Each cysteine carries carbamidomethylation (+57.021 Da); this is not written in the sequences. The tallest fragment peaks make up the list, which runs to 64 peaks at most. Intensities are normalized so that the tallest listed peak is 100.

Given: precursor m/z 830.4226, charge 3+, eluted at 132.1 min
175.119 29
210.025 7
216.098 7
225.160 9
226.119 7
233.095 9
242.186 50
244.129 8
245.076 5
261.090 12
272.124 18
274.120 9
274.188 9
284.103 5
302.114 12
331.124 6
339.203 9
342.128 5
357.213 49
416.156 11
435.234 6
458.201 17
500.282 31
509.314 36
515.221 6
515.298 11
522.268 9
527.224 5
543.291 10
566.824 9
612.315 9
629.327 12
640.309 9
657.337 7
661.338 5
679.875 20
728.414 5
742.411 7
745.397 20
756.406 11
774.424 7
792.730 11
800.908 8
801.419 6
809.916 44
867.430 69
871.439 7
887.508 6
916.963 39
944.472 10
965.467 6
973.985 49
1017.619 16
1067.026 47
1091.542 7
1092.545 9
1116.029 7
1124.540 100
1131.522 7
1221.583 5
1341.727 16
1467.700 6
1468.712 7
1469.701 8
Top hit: LKDWNVDEMPEDLLLRSPYR
Certainty: 99%
Modifications: none; Elemental formula: C111H173N29O34S; Calculated mass: 2488.2420 Da; Error: +1.6 ppm; Bonds covered: 14 of 19; Observed mass: 2488.246 Da
Peak labels: 175.119 y1+, 225.160 b2-NH3+, 233.095 EM-CO internal, 242.186 b2+, 244.129 KD internal, 245.076 DE internal, 261.090 EM internal, 274.120 DW-CO internal, 302.114 DW internal, 339.203 b3-H2O+, 342.128 PED internal, 357.213 b3+, 416.156 DWN internal, 435.234 y3+, 509.314 y8++, 515.221 DWNV internal, 515.298 a4+, 522.268 y4+, 543.291 b4+, 566.824 y9++, 640.309 b5-NH3+, 657.337 b5+, 661.338 y5-NH3+, 679.875 y11++, 745.397 y12++, 756.406 b6+, 774.424 y6-NH3+, 792.730 y19+++, 800.908 y13-H2O++, 809.916 y13++, 867.430 y14++, 871.439 b7+, 887.508 y7-NH3+, 916.963 y15++, 965.467 y16-NH3++, 973.985 y16++, 1017.619 y8+, 1067.026 y17++, 1116.029 y18-NH3++, 1124.540 y18++, 1131.522 b9+, 1341.727 y11-NH3+

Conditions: Organisms in this study: Leishmania tarentolae and Trypanosoma cruzi cruzi. The peptides come from proteins digested with trypsin. Which instrument and fragmentation? Q Exactive and HCD.